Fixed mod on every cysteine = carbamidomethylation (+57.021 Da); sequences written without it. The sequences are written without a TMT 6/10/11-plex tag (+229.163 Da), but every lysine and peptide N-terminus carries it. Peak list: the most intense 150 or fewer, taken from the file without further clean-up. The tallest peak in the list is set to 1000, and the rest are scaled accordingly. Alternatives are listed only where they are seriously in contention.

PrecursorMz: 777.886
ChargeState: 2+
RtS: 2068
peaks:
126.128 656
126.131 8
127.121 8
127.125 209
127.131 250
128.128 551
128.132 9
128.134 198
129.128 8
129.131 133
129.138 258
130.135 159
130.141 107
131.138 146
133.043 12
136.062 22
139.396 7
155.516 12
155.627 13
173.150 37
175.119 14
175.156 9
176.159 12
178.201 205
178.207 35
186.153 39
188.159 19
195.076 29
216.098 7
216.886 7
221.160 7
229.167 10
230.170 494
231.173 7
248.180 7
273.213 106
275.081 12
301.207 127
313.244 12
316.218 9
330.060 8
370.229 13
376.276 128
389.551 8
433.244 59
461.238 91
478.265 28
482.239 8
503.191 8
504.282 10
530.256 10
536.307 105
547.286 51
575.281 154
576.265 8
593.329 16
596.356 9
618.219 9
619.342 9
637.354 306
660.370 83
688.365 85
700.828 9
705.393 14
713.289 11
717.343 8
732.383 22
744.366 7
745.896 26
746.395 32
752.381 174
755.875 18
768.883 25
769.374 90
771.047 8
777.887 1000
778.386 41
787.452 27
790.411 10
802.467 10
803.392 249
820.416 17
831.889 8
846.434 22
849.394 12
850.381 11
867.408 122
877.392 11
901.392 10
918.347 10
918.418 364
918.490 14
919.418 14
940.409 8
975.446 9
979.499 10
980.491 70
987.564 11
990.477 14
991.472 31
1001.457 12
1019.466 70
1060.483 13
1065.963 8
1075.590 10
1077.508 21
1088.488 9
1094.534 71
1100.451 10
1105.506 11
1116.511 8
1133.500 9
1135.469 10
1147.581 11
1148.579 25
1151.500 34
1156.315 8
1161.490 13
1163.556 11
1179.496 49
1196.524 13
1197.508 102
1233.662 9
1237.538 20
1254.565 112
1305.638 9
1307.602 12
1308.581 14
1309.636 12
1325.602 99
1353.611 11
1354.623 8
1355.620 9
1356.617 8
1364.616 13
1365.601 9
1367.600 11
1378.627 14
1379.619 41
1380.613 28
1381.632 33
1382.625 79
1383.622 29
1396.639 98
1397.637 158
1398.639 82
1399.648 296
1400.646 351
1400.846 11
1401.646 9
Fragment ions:
tag reporter	126.128
tag reporter	126.131
tag reporter	127.121
tag reporter	127.125
tag reporter	127.131
tag reporter	128.128
tag reporter	128.132
tag reporter	128.134
tag reporter	129.128
tag reporter	129.131
tag reporter	129.138
tag reporter	130.135
tag reporter	130.141
tag reporter	131.138
imm. C(cam)	133.043
cleaved tag	230.170
cleaved tag isotope	231.173
a1	273.213
int CN	275.081
b1	301.207
y1	376.276
a2	433.244
b2	461.238
y6-NH3++	482.239
int CNLD	503.191
y2	536.307
a3	547.286
b3	575.281
y3-H2O	619.342
y3	637.354
a4	660.370
b4	688.365
y4	752.381
parent-H2O++	768.883
parent-NH3++	769.374
parent++	777.887
parent++ isotope	778.386
b5	803.392
y5-H2O	849.394
y5-NH3	850.381
y5	867.408
b6-NH3	901.392
b6	918.418
b6 isotope	919.418
y6	980.491
a7	991.472
b7-H2O	1001.457
b7	1019.466
y7-NH3	1077.508
y7	1094.534
a8	1151.500
b8-H2O	1161.490
b8	1179.496
y8-NH3	1237.538
y8	1254.565
Rank 1: ACNLDDTCK
Reliability: near certain, 99%
Mods: only the fixed ones | Formula: C57[13C]8H109N15[15N]2O22S2 | Theoretical neutral mass: 1553.7584 Da | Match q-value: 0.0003 | Protein: GDNF family receptor alpha-1 (Gfra1, P97785) | Position in protein: 160-168 | Observed mass: 1553.757 Da | Order not fixed by the main ion series: none

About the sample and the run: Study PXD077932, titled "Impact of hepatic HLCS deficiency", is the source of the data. Organism: Mus musculus. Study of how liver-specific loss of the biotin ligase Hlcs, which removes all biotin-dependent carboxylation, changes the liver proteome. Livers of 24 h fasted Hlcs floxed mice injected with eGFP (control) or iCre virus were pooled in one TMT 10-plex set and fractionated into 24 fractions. The sample: run type: fraction series; material: liver; genotype: Hlcs floxed; time: 24 h fasted; tmt mix: eGFP-injected control and iCre-injected Hlcs liver knockout; fraction: 17. The protease here was trypsin. Fragment spectra were generated by HCD and measured on Orbitrap Fusion Lumos.